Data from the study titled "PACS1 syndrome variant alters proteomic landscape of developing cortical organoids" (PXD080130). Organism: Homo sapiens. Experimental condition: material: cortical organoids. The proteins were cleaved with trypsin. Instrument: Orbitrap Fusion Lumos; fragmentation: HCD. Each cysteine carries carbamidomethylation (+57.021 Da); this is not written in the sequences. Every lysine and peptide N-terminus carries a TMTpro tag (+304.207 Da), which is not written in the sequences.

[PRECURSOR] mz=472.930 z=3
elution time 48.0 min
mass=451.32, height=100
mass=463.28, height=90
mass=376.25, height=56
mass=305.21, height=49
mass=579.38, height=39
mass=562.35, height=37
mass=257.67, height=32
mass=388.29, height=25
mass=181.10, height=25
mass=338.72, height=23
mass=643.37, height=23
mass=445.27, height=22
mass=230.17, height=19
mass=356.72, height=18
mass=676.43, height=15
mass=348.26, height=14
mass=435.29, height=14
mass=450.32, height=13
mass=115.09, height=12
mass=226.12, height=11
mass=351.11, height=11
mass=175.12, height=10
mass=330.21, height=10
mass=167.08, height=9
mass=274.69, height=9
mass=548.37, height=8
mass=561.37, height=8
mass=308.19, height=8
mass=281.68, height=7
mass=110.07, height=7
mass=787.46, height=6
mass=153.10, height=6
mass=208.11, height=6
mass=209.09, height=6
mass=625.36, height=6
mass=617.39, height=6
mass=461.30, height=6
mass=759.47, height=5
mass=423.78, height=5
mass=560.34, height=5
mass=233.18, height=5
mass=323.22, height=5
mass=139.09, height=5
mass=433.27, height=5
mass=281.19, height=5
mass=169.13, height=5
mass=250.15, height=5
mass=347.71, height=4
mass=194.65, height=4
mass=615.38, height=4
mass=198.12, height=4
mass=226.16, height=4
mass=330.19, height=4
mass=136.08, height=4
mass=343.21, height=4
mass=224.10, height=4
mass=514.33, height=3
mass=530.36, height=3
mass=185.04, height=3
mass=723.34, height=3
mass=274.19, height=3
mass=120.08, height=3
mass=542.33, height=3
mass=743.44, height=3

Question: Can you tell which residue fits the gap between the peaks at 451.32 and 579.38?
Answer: The residue mass of glutamine (Q) is 128.06, which matches the gap of 128.06.

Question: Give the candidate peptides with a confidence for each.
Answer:
#1 ASPT(+79.97)PQK (0.98)

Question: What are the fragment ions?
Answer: 451.32 y1; 226.16 y1 2+; 579.38 y2; 676.43 y3; 338.72 y3 2+; 376.25 b1; 463.28 b2; 560.34 b3; 561.37 y2-H2O; 562.35 y2-NH3; 281.68 y2-NH3 2+; 330.21 y3-NH3 2+; 759.47 y4-H3PO4; 445.27 b2-H2O; 542.33 b3-H2O; 643.37 b4-H3PO4; 723.34 b4-H2O; 348.26 a1; 435.29 a2; 198.12 int PQ-CO; 226.12 int PQ; 305.21 whole tag

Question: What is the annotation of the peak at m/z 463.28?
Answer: Identity of m/z 463.28: b2 - the first 2 residues (AS), charge 1+.

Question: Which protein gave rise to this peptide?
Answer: Neuronal migration protein doublecortin (DCX, O43602), residues 286 to 292.

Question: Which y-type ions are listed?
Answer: y1, y2 and y3.

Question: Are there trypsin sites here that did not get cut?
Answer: No.